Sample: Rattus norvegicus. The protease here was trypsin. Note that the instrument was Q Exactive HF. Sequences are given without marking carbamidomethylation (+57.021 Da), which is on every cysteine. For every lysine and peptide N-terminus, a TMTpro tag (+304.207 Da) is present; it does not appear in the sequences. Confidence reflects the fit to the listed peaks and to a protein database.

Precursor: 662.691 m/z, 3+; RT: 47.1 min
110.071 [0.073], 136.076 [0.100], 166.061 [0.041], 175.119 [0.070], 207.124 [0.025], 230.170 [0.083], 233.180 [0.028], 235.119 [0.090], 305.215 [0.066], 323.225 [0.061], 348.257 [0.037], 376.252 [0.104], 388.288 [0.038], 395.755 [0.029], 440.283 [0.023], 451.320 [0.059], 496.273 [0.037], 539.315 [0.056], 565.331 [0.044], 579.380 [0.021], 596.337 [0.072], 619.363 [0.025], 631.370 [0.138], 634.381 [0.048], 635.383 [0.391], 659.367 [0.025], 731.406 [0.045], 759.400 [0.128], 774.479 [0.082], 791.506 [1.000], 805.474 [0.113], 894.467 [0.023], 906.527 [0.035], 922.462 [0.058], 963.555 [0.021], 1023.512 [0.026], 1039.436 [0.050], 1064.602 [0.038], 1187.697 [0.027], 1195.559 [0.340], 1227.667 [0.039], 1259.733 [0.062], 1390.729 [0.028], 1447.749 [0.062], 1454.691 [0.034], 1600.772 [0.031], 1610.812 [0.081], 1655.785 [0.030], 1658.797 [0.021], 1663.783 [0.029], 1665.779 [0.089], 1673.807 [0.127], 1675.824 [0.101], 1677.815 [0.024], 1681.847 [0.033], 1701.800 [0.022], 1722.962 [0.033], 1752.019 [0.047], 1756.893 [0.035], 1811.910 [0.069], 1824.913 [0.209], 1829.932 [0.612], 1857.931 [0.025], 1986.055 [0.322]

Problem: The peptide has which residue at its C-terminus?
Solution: R, that is, arginine.

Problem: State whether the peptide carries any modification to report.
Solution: Nope.

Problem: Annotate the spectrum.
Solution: y4 at 791.506, b8 at 1195.559, precursor at 1986.055, b4 at 759.400, b1 at 376.252, imm Y at 136.076, y4-NH3 at 774.479, y11 at 1610.812, b3 at 596.337, y1 at 175.119, cleaved tag at 305.215, y10 at 1447.749, b5 at 922.462, b2 at 539.315, a4 at 731.406, y8 at 1227.667, y7 at 1064.602, a1 at 348.257, y5 at 906.527, y9 at 1390.729, b6 at 1023.512, a5 at 894.467, y6 at 963.555

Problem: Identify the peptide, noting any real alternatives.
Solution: AYGYYTGDPSKR
Chance of being right: 99%

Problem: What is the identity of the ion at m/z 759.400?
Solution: m/z 759.400 = b4; the first 4 residues (AYGY), charge 1+.

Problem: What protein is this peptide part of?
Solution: Microsomal glutathione S-transferase 3 (Mgst3, D4ADS4), residues 170 to 181; the same sequence is also encoded elsewhere (other genes: 1).